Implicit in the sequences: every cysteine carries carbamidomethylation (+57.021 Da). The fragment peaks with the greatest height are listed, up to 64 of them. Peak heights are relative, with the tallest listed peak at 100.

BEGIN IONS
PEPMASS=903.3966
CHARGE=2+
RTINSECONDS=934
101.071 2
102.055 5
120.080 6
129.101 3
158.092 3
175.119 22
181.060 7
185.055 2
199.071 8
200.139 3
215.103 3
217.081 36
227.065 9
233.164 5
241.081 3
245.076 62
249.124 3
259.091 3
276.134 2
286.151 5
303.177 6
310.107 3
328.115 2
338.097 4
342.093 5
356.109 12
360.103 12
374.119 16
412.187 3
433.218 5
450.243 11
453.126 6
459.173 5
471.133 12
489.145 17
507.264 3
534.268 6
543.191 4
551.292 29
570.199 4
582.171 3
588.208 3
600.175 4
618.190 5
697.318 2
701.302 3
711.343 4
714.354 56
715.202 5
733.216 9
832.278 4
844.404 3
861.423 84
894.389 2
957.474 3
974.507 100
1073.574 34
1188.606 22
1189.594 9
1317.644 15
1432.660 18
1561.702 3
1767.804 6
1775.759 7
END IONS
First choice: DEEDEDVLFYTFQR
Assignment confidence: 99%
Modified residues: none
Calculated mass: 1804.7792 Da
Precursor mass error: -0.3 ppm
Bond coverage: 12 of 13
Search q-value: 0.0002
Measured neutral mass: 1804.779 Da
What each peak is:
  101.071 Q immonium
  102.055 E immonium
  120.080 F immonium
  158.092 y(1)-17
  175.119 y(1)
  215.103 DV internal
  217.081 a(2)
  227.065 b(2)-18
  241.081 EE-18 internal
  245.076 b(2)
  249.124 TF internal
  259.091 EE internal
  276.134 FQ internal
  286.151 y(2)-17
  303.177 y(2)
  342.093 DED-18 internal
  356.109 b(3)-18
  360.103 DED internal
  374.119 b(3)
  412.187 FYT internal
  433.218 y(3)-17
  450.243 y(3)
  459.173 DEDV internal
  471.133 b(4)-18
  489.145 b(4)
  534.268 y(4)-17
  551.292 y(4)
  600.175 b(5)-18
  618.190 b(5)
  714.354 y(5)
  715.202 b(6)-18
  733.216 b(6)
  832.278 b(7)
  844.404 y(6)-17
  861.423 y(6)
  894.389 parent-18^2+
  957.474 y(7)-17
  974.507 y(7)
  1073.574 y(8)
  1188.606 y(9)
  1317.644 y(10)
  1432.660 y(11)
  1561.702 y(12)

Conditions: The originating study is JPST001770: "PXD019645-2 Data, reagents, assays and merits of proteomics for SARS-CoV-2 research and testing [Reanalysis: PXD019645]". Digestion was done with trypsin. Source instrument: Orbitrap Fusion Lumos.